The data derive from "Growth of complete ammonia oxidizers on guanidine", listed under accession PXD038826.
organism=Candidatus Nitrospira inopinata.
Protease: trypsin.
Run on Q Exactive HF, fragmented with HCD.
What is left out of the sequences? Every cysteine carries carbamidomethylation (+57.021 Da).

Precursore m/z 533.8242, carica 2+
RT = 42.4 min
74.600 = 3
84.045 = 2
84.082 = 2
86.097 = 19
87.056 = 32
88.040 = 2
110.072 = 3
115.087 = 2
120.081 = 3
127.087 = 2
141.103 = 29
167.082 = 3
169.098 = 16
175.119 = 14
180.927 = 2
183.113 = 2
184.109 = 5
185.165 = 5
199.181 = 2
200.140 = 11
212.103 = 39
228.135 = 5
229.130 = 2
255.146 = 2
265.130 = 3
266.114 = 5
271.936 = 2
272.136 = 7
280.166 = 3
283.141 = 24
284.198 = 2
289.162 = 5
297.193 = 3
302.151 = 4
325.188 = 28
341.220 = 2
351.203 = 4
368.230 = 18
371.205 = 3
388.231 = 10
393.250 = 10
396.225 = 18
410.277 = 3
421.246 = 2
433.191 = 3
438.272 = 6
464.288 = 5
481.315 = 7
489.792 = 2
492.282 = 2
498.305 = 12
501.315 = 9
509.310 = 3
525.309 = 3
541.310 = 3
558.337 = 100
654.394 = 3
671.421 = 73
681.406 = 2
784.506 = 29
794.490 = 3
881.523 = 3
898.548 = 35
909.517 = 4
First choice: APNLLGLVNR (confident)
Calculated monoisotopic mass: 1065.6295 Da
Error: +4.1 ppm
Explained intensity: 88%
Bond coverage: 9 of 9
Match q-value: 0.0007
Organism: Candidatus Nitrospira
Measured neutral mass: 1065.634 Da
Peaks accounted for:
74.600 = 3 n/a
84.045 = 2 n/a
84.082 = 2 n/a
86.097 = 19 imm L/I
87.056 = 32 imm N
88.040 = 2 n/a
110.072 = 3 n/a
115.087 = 2 n/a
120.081 = 3 n/a
127.087 = 2 n/a
141.103 = 29 a2
167.082 = 3 n/a
169.098 = 16 b2
175.119 = 14 y1
180.927 = 2 n/a
183.113 = 2 n/a
184.109 = 5 PN-CO internal
185.165 = 5 n/a
199.181 = 2 n/a
200.140 = 11 NL-CO internal
212.103 = 39 PN internal
228.135 = 5 NL internal
229.130 = 2 n/a
255.146 = 2 a3
265.130 = 3 b3-H2O
266.114 = 5 b3-NH3
271.936 = 2 n/a
272.136 = 7 y2-NH3
280.166 = 3 n/a
283.141 = 24 b3
284.198 = 2 LLG internal
289.162 = 5 y2
297.193 = 3 n/a
302.151 = 4 n/a
325.188 = 28 PNL internal
341.220 = 2 NLL internal
351.203 = 4 n/a
368.230 = 18 a4
371.205 = 3 y3-NH3
388.231 = 10 y3
393.250 = 10 n/a
396.225 = 18 b4
410.277 = 3 n/a
421.246 = 2 n/a
433.191 = 3 n/a
438.272 = 6 PNLL internal
464.288 = 5 n/a
481.315 = 7 a5
489.792 = 2 y9-NH3^2+
492.282 = 2 b5-NH3
498.305 = 12 y9^2+
501.315 = 9 y4
509.310 = 3 b5
525.309 = 3 precursor-NH3^2+
541.310 = 3 y5-NH3
558.337 = 100 y5
654.394 = 3 y6-NH3
671.421 = 73 y6
681.406 = 2 n/a
784.506 = 29 y7
794.490 = 3 n/a
881.523 = 3 y8-NH3
898.548 = 35 y8
909.517 = 4 n/a